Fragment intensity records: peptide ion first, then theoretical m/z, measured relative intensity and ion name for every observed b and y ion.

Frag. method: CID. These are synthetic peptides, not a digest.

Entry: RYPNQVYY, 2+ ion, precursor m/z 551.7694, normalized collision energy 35
182.081 = 180 "y1"
320.172 = 40 "b2"
330.167 = 10 "b5(2+)"
345.145 = 630 "y2"
379.701 = 190 "b6(2+)"
444.213 = 70 "y3"
461.233 = 1000 "b7(2+)"
531.267 = 20 "b4"
659.326 = 80 "b5"
758.394 = 820 "b6"
783.367 = 50 "y6"
921.458 = 490 "b7"

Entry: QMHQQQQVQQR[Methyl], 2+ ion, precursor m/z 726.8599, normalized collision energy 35
317.193 = 40 "y2"
397.165 = 140 "b3"
400.722 = 40 "y6(2+)"
445.252 = 190 "y3"
525.224 = 90 "b4"
544.320 = 110 "y4"
597.310 = 1000 "y9(2+)"
662.831 = 300 "y10(2+)"
672.379 = 650 "y5"
800.437 = 180 "y6"
928.496 = 420 "y7"
1008.468 = 360 "b8"
1056.554 = 220 "y8"
1136.527 = 60 "b9"
1193.613 = 40 "y9"
1264.585 = 50 "b10"

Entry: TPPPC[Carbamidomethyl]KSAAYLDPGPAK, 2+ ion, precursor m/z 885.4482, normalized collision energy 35
315.203 = 30 "y3"
372.224 = 30 "y4"
469.277 = 900 "y5"
584.304 = 20 "y6"
681.339 = 20 "b6"
697.388 = 20 "y7"
737.872 = 10 "y14(2+)"
786.398 = 680 "y15(2+)"
812.395 = 30 "b16(2+)"
834.924 = 90 "y16(2+)"
839.408 = 30 "b8"
860.451 = 30 "y8"
910.445 = 20 "b9"
931.488 = 10 "y9"
1002.525 = 10 "y10"
1073.508 = 20 "b10"
1089.557 = 50 "y11"
1186.593 = 20 "b11"
1301.620 = 1000 "b12"
1474.736 = 50 "y14"
1571.789 = 90 "y15"

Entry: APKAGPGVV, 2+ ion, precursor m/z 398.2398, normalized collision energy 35
118.086 = 40 "y1"
169.097 = 40 "b2"
217.155 = 10 "y2"
290.166 = 20 "b7(2+)"
297.192 = 100 "b3"
339.700 = 1000 "b8(2+)"
362.721 = 570 "y8(2+)"
368.229 = 20 "b4"
371.229 = 30 "y4"
425.251 = 20 "b5"
428.250 = 20 "y5"
499.287 = 30 "y6"
579.325 = 110 "b7"
627.382 = 180 "y7"
678.393 = 370 "b8"
724.435 = 30 "y8"